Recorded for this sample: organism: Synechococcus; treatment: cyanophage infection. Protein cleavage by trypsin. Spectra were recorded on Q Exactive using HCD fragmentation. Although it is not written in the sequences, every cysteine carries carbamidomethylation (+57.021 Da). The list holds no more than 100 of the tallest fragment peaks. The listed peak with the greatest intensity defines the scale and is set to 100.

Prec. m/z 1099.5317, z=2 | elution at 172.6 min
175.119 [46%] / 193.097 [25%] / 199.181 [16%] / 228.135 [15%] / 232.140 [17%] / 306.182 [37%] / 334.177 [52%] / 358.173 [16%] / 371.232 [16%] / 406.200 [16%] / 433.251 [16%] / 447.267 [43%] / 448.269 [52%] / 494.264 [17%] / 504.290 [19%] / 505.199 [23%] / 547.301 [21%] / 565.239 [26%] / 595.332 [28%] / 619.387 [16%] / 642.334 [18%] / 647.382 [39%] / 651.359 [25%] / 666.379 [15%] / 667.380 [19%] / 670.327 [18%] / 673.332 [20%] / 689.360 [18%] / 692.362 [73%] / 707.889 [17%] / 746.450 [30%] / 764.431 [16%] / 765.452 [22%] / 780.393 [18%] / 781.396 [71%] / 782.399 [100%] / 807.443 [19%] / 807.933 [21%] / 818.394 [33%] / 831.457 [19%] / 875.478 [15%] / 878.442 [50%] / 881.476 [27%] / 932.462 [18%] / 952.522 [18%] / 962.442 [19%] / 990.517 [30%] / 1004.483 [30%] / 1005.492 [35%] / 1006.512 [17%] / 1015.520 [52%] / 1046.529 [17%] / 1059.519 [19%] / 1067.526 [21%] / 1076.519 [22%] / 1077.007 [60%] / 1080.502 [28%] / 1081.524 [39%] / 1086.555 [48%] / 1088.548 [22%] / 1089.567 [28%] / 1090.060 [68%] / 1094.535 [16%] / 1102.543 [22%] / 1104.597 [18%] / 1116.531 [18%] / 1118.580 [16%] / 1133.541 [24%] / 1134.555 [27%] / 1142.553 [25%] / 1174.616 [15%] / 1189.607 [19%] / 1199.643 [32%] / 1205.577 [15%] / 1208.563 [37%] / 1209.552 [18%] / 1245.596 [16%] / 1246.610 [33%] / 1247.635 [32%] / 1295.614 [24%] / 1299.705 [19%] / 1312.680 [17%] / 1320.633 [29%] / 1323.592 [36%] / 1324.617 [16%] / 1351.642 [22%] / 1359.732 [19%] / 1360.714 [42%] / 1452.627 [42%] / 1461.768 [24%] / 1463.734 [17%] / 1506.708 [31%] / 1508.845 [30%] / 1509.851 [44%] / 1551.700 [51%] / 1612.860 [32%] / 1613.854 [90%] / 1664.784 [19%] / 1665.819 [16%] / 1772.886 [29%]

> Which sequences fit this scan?
#1 KIEYIVEDGASDWPTFAEK, 0.99

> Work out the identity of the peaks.
494.264 is y4, 692.362 is y6, 878.442 is y7, 1080.502 is y9, 1208.563 is y11, 1323.592 is y12, 1452.627 is y13, 1551.700 is y14, 1664.784 is y15, 371.232 is b3, 647.382 is b5, 746.450 is b6, 875.478 is b7, 990.517 is b8, 1118.580 is b10, 1320.633 is b12, 1506.708 is b13, 1133.541 is y10-H2O, 619.387 is a5, 406.200 is int IEY

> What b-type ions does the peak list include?
b3, b5, b6, b7, b8, b10, b12 and b13.